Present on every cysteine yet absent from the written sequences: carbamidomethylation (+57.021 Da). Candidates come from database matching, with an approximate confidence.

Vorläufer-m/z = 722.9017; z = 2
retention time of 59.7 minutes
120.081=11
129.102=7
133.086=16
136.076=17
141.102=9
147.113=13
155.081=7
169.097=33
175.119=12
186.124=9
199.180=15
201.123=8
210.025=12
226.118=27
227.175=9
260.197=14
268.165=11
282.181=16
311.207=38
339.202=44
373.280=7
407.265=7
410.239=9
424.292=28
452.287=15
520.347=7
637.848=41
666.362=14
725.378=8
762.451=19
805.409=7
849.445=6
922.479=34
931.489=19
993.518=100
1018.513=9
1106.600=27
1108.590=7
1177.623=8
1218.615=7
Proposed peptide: LISLSPPEVNTFK 90%
Chemical formula: C67H109N15O20; Precursor mass error: -5.9 ppm; From protein: Sll1315 protein (sll1315, P73588); Protein positions: 170-182; Protein's organism: Synechocystis sp.; Measured neutral mass: 1443.789 Da; Order not shown by the fragments: S3-L4, P6-F12
Peaks accounted for: 147.113 (y(1)+) | 931.489 (y(8)+) | 1018.513 (y(9)+) | 1218.615 (y(11)+) | 666.362 (y(12)++) | 227.175 (b(2)+) | 129.102 (y(1)-H2O+) | 199.180 (a(2)+) | 120.081 (immonium F)

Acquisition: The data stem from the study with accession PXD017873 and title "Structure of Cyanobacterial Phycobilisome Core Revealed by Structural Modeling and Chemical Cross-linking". Derived from Synechocystis sp. PCC 6803 substr. GT-S. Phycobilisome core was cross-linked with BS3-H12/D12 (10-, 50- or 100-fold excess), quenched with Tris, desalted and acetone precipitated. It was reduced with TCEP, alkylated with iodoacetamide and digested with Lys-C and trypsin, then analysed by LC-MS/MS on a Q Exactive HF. The sample: treatment: BS3 chemical cross-linking. Enzyme used for proteolysis: trypsin. The peptides were measured on Q Exactive HF.